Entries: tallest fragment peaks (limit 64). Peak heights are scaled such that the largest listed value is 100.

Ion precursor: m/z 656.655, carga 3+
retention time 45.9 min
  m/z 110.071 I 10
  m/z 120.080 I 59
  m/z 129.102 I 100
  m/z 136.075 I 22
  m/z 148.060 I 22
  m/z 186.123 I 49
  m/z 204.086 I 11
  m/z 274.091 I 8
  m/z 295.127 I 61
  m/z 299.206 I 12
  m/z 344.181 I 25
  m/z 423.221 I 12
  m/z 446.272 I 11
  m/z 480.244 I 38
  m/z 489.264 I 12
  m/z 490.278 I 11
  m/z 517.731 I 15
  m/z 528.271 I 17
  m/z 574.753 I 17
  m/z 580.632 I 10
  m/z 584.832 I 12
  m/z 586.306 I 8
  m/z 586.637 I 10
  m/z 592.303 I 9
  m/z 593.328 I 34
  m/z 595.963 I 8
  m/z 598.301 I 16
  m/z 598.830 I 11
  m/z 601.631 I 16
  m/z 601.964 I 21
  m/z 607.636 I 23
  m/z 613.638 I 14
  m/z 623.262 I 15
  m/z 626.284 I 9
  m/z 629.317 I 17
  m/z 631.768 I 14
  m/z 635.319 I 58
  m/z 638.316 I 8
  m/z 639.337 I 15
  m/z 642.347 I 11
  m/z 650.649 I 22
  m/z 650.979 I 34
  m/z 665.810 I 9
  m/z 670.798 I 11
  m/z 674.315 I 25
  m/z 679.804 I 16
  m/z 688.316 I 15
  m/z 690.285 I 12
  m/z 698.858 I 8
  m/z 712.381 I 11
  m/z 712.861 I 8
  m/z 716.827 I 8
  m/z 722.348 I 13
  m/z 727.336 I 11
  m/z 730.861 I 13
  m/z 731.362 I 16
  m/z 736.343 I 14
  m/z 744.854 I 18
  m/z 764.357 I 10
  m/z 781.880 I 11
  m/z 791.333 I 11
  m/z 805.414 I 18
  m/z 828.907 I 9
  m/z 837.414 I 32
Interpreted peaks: 295.13 = y_2 | 120.08 = imm F | 635.32 = precursor-CH4SO+++ | 480.24 = y_4 | 593.33 = y_5 | 650.98 = precursor-NH3+++ | 837.41 = b_15++ | 650.65 = precursor-H2O+++ | 148.06 = y_1 | 744.85 = b_13++ | 574.75 = b_10++ | 679.80 = b_12-NH3++ | 688.32 = b_12++ | 517.73 = b_9++ | 623.26 = b_11-NH3++ | 631.77 = b_11++ | 613.64 = y_16+++ | 736.34 = b_13-NH3++ | 423.22 = y_3 | 299.21 = int. LGK | 690.29 = b_6 | 446.27 = int. LGKF | 727.34 = b_7-CH4SO | 791.33 = b_7 | 764.36 = b_14-H2O++ | 828.91 = b_15-NH3++ | 626.28 = b_6-CH4SO
First choice: EGERAM(ox)TKDNNLLGKFE
Reliability: 99%
Alternative assignments: none in contention
Molecular formula: C82H134N24O30S
Calculated mass: 1966.9418 Da
Backbone bonds with an ion: 11 of 16
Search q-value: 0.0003
From protein: Heat shock cognate 71 kDa protein (HSPA8, P11142)
Position in protein: 444-460
Protein's organism: Homo sapiens

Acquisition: The biological material was derived from Homo sapiens. The sample: material: tumor tissue; clinical group: clear cell renal cell carcinoma; extract: HLA class II peptides (Tü39 and L243 immunoprecipitation). No digest: the peptides were measured without adding a protease. MS/MS on LTQ Orbitrap, fragmentation by HCD.